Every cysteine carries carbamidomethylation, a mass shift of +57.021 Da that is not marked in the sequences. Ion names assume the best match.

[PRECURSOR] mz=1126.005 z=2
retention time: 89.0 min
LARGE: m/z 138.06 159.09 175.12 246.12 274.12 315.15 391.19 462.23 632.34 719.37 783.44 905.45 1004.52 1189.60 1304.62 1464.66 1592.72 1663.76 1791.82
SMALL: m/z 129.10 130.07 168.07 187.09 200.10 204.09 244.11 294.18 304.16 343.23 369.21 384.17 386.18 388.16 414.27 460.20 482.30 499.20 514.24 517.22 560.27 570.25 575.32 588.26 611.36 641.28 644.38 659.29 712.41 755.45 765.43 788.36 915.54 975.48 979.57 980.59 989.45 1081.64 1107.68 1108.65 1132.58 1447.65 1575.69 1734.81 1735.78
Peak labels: 175.12 [y1]; 304.16 [y2]; 391.19 [y3]; 462.23 [y4]; 575.32 [y5]; 632.34 [y6]; 719.37 [y7]; 905.45 [y8]; 1004.52 [y9]; 1132.58 [y10]; 1189.60 [y11]; 1304.62 [y12]; 1464.66 [y13]; 1592.72 [y14]; 1663.76 [y15]; 1734.81 [y16]; 1791.82 [y17]; 989.45 [y18^2+]; 274.12 [b2]; 460.20 [b3]; 517.22 [b4]; 588.26 [b5]; 659.29 [b6]; 1575.69 [y14-NH3]; 788.36 [y14-NH3^2+]; 499.20 [b4-H2O]; 570.25 [b5-H2O]; 641.28 [b6-H2O]; 246.12 [a2]; 200.10 [internal-AQ]; 244.11 [internal-WG]; 315.15 [internal-WGA]; 386.18 [internal-WGAA]; 159.09 [immonium W]
Top hit: SWWGAAQCN[Deamidated]GQVWSGLASER
Certainty: 0.99
Modifications: deamidation on N9 | Elemental formula: C98H139N29O31S | Share of listed intensity explained: 74% | Cleavages seen: 18 of 19 | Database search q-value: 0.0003 | Protein's organism: Dicentrarchus labrax | Observed mass: 2249.995 Da | Residues the ladder does not order: S1-W2

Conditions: The sample material stems from Dicentrarchus labrax. Conditions of this sample: material: blood serum. Protease used: trypsin. Recorded on Orbitrap Exploris 480.